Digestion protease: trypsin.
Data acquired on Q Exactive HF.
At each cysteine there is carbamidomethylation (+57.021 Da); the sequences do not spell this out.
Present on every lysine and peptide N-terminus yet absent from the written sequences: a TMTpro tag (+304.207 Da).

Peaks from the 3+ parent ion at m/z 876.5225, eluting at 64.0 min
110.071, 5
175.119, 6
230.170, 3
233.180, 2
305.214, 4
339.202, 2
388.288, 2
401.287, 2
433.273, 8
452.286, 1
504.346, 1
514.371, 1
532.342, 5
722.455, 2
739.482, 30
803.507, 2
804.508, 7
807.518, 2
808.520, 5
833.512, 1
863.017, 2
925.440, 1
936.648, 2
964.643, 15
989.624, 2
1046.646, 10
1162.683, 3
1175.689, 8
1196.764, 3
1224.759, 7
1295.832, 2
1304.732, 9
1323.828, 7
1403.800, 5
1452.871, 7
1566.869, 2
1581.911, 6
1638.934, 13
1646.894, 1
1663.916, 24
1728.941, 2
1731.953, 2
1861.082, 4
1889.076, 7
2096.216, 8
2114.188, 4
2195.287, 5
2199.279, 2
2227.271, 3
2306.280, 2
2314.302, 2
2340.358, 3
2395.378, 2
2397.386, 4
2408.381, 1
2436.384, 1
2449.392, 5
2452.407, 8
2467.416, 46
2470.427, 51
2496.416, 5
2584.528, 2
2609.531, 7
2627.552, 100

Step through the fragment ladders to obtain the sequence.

Charge 3+ and m/z 876.5225 put the neutral mass of the precursor at 2626.546 Da.

The y ions, taken from the C-terminus, build up from water plus a proton (19.018):
y1 175.119: +156.101 = R
y3 401.287: +226.168 = tentatively L/I + L/I
y4 514.371: +113.084 = L/I
y6 739.482: +225.111 = a gap (could be P + Q, in either order)
y8 989.624: +250.142 = a gap (could be H + L/I, in either order)
y9 1046.646: +57.022 = G
y10 1175.689: +129.043 = E
y11 1304.732: +129.043 = E
y12 1403.800: +99.068 = V
y13 1566.869: +163.069 = Y
y14 1663.916: +97.047 = P
y15 2096.216: +432.300 = K(+304.21)
y16 2195.287: +99.071 = V
From the last y ion up to MH+: 432.27 = Q with the terminal +304.21

Series: b; read from: N-terminus; start: a proton (1.007):
b1 433.273: +432.266 = Q with the terminal +304.21
b2 532.342: +99.069 = V
b3 964.643: +432.301 = K(+304.21)
b5 1224.759: +260.116 = a gap (could be L/I + M(+15.99), or P + Y, in either order)
b6 1323.828: +99.069 = V
b7 1452.871: +129.043 = E
b8 1581.911: +129.040 = E
b9 1638.934: +57.023 = G
b11 1889.076: +250.142 = a gap (could be H + L/I, in either order)
b13 2114.188: +225.112 = a gap (could be P + Q, in either order)
b14 2227.271: +113.083 = L/I
b15 2340.358: +113.087 = L/I
Taking water and the last b ion from MH+ leaves 269.18 = a gap (could be L/I + R, in either order)

Joining the ladders at b 2340.358 and y 175.119: 113.08 = L/I

Partial sequence: QVKPYVEEG<gap 250.142><gap 225.112>LLLR. L stands for leucine or isoleucine, which have the same mass.

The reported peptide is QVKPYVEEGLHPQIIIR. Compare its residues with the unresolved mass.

250.142: LH, 250.143 by calculation
225.112: PQ, 225.111 by calculation
Its calculated mass is 2626.546 Da, and the precursor gives 2626.546.

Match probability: 0.99
Fragment matches: Imm-H at 110.07 | y(1) at 175.12 | cleaved tag at 305.21 | int. PQI at 339.20 | y(3) at 401.29 | b(1) at 433.27 | int. PQII at 452.29 | a(2) at 504.35 | y(4) at 514.37 | b(2) at 532.34 | y(6)-NH3 at 722.46 | y(6) at 739.48 | a(3) at 936.65 | b(3) at 964.64 | y(8) at 989.62 | y(9) at 1046.65 | y(10) at 1175.69 | a(5) at 1196.76 | b(5) at 1224.76 | a(6) at 1295.83 | y(11) at 1304.73 | b(6) at 1323.83 | y(12) at 1403.80 | b(7) at 1452.87 | y(13) at 1566.87 | b(8) at 1581.91 | b(9) at 1638.93 | y(14)-NH3 at 1646.89 | y(14) at 1663.92 | a(11) at 1861.08 | b(11) at 1889.08 | y(15) at 2096.22 | b(13) at 2114.19 | y(16) at 2195.29 | a(14) at 2199.28 | b(14) at 2227.27 | b(15) at 2340.36 | precursor at 2627.55